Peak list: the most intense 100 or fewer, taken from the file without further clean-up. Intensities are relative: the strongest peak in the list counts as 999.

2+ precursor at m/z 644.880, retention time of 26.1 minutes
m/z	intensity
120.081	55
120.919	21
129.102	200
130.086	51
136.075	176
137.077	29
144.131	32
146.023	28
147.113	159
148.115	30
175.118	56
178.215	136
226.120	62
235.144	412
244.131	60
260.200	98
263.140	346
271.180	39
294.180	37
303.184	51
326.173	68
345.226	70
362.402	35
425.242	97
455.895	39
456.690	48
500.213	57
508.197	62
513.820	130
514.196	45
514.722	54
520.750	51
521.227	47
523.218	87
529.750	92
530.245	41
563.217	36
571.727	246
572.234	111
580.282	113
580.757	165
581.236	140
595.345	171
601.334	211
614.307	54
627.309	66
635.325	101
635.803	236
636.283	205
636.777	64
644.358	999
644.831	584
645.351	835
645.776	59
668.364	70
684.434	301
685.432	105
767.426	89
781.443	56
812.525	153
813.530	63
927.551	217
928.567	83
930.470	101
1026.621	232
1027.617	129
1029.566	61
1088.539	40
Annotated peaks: y1+ +K (147.113), y2+ +I (260.200), y6+ (684.434), y7+ +K (812.525), y8+ +D (927.551), y9+ +V (1026.621), y9++ (513.820), y10++ +Y (595.345), b2+ +VY (263.140), b9+ (1029.566), y1-H2O+ (129.102), y1-NH3+ (130.086), a2+ (235.144), internal-DK (244.131), internal-PVE (326.173), internal-PVEV (425.242), immonium Y (136.075), immonium Y isotope (137.077), y1+ isotope (148.115), y6+ isotope (685.432), y7+ isotope (813.530), y9+ isotope (1027.617)
Leading candidate: VYVDKPVEVIK
Confidence in the match: confident
Modifications: none; Calculated monoisotopic mass: 1287.7438 Da; Backbone bonds with an ion: 7 of 10; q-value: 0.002; From protein: Uncharacterized protein (I4F81_002568, A0ACC3BQH6); Observed mass: 1287.745 Da; Specificity: one end was not made by the enzyme; Residues the ladder does not order: P6-V9

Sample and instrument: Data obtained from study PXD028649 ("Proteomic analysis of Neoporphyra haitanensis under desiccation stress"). Organism(s): Pyropia haitanensis. The sample: material: thalli; treatment: desiccation to 5% relative water content. The enzyme used for digestion was trypsin. How were the spectra acquired? On Orbitrap Fusion Lumos, using HCD.